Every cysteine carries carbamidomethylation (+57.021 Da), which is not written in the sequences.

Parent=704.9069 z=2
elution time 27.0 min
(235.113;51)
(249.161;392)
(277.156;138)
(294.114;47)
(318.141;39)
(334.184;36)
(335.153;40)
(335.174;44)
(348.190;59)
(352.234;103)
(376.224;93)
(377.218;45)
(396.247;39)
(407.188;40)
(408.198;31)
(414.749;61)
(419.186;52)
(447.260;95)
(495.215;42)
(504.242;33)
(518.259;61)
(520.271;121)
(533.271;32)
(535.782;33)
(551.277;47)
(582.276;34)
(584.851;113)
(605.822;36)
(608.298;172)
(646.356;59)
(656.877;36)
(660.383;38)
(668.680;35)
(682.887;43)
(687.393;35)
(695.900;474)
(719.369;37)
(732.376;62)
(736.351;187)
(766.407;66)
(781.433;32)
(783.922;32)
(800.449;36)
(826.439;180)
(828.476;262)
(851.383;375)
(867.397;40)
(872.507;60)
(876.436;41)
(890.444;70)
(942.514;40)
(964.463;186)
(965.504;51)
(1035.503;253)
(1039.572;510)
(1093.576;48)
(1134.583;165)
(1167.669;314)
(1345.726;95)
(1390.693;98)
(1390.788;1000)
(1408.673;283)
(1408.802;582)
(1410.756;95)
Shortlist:
  QLKPNPAVLICR (very high, 99%)
Precursor mass error: -2.0 ppm; Explained intensity: 30%; Cleavages seen: 6 of 11; From protein: Malate synthase A (aceB, P08997); Protein positions: 155-166; Order not shown by the fragments: Q1-L2, P6-A7, V8-I10, C11-R12
What each peak is:
(235.113;51) none
(249.161;392) none
(277.156;138) none
(294.114;47) none
(318.141;39) none
(334.184;36) none
(335.153;40) y2
(335.174;44) none
(348.190;59) none
(352.234;103) b3-H2O
(376.224;93) none
(377.218;45) none
(396.247;39) none
(407.188;40) none
(408.198;31) none
(414.749;61) y7++
(419.186;52) none
(447.260;95) none
(495.215;42) none
(504.242;33) none
(518.259;61) none
(520.271;121) none
(533.271;32) none
(535.782;33) none
(551.277;47) none
(582.276;34) none
(584.851;113) none
(605.822;36) none
(608.298;172) none
(646.356;59) none
(656.877;36) none
(660.383;38) y5
(668.680;35) none
(682.887;43) none
(687.393;35) none
(695.900;474) p-H2O++
(719.369;37) none
(732.376;62) none
(736.351;187) none
(766.407;66) none
(781.433;32) none
(783.922;32) none
(800.449;36) none
(826.439;180) none
(828.476;262) y7
(851.383;375) none
(867.397;40) none
(872.507;60) none
(876.436;41) none
(890.444;70) none
(942.514;40) y8
(964.463;186) none
(965.504;51) none
(1035.503;253) none
(1039.572;510) y9
(1093.576;48) none
(1134.583;165) none
(1167.669;314) y10
(1345.726;95) none
(1390.693;98) none
(1390.788;1000) none
(1408.673;283) none
(1408.802;582) p
(1410.756;95) none

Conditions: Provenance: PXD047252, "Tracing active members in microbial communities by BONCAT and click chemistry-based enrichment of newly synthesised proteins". Species listed for the study: Saccharomyces cerevisiae and Escherichia coli str. K-12 substr. W3110. Ball-mill lysis, acetone or methanol/chloroform protein extraction, click-chemistry biotin tagging, enrichment on amino acid-blocked streptavidin beads with DTT elution, FASP tryptic digestion; nanoLC timsTOF Pro in PASEF mode. Sample details: extract: newly synthesised protein eluate (amino acid-blocked streptavidin beads). Protease used: trypsin. Instrument: Bruker Daltonics timsTOF series.